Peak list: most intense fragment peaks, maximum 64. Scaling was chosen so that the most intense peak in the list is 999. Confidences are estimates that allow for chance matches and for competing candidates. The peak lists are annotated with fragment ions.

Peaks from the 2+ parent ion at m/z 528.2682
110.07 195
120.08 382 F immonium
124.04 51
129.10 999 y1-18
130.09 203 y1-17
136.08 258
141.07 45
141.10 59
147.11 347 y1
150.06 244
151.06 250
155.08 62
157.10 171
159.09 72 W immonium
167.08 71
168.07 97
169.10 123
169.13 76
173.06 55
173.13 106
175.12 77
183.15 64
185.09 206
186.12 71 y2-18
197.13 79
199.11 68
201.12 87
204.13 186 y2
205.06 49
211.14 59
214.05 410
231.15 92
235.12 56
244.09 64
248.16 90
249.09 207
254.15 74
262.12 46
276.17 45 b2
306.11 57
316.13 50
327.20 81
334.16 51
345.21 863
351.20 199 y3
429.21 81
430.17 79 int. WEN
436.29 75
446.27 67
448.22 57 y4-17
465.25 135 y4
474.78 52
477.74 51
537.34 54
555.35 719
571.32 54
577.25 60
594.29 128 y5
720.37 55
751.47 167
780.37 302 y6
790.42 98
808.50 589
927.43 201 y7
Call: KFWENFGK (confidence 0.99)
Modified residues: none | Formula: C52H70N12O12 | Error: -1.7 ppm | Explained intensity: 33% | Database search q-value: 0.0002 | Measured neutral mass: 1054.522 Da | Order not fixed by the main ion series: none
Likely co-fragmented peptide: TM[Oxidation]GPVPLPTK (2+, m/z 528.79): y2 248.16, b2 249.09, b3 306.11, y3 345.21, y5 555.35, y7 751.47, y8 808.50

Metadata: Peptides were generated by digestion with trypsin. Fragmentation type: HCD.